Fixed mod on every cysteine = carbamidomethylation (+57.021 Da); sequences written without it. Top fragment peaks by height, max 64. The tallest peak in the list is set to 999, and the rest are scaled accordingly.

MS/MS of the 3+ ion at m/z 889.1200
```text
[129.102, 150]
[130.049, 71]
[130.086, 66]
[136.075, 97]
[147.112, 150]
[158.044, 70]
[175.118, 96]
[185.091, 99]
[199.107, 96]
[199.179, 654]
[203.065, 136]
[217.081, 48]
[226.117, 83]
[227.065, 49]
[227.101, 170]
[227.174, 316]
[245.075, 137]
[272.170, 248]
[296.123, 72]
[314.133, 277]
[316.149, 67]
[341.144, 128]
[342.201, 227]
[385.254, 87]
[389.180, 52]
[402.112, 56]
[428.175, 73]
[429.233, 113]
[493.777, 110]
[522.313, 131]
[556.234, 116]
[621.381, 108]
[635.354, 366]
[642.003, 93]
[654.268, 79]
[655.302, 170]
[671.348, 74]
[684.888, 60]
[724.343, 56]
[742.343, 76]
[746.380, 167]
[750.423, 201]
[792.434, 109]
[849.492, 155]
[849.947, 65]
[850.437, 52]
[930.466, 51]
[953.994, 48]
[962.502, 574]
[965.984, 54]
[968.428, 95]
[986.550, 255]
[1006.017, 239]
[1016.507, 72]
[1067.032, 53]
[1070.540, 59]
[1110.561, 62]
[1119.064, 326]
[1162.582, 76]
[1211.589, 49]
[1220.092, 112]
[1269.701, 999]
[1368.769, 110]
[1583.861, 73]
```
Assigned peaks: 175.118 y1 +R, 272.170 y2 +P, 385.254 y3 +L, 522.313 y4 +H, 621.381 y5 +V, 750.423 y6 +E, 849.492 y7 +V, 986.550 y8 +H, 493.777 y8 2+, 1269.701 y11 +PSV, 635.354 y11 2+, 1368.769 y12 +V, 684.888 y12 2+, 1583.861 y14 +SQ, 792.434 y14 2+, 849.947 y15 2+ +D, 962.502 y17 2+ +PQ, 1006.017 y18 2+ +S, 1070.540 y19 2+ +E, 1119.064 y20 2+ +P, 1162.582 y21 2+ +S, 1220.092 y22 2+ +D, 227.174 b2 +LL, 342.201 b3 +D, 429.233 b4 +S, 953.994 y17-NH3 2+, 1110.561 y20-NH3 2+, 1211.589 y22-NH3 2+, 724.343 b7-H2O, 199.179 a2, 185.091 SP internal, 199.107 PE-CO internal, 203.065 DS internal, 217.081 ES internal, 226.117 PQ internal, 227.101 PE internal, 296.123 SPE-H2O internal, 314.133 SPE internal, 316.149 LDS internal, 341.144 PQD internal, 428.175 SPQD internal, 556.234 PQDSQ internal, 654.268 PESPQD internal, 655.302 PQDSQV internal
Peptide: LLDSPESPQDSQVPSVHVEVHLPR [0.99]
PTMs: none | Chemical formula: C116H185N33O39 | Explained intensity: 82% | Bonds covered: 18 of 23

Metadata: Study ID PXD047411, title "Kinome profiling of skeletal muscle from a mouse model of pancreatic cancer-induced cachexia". The sample derives from Mus musculus. The study examines how pancreatic cancer-induced cachexia changes the active kinome of skeletal muscle. Mice received orthotopic pancreatic cancer cells or a sham surgery. Quadriceps muscle was collected when tumour-bearing mice showed cachexia and was profiled by kinase inhibitor bead enrichment and LC-MS/MS. Sample details: strain: C57BL/6J; material: quadriceps muscle; extract: multiplexed kinase inhibitor bead enrichment. enzyme=trypsin. Tandem mass spectra were obtained on Q Exactive HF by means of HCD fragmentation.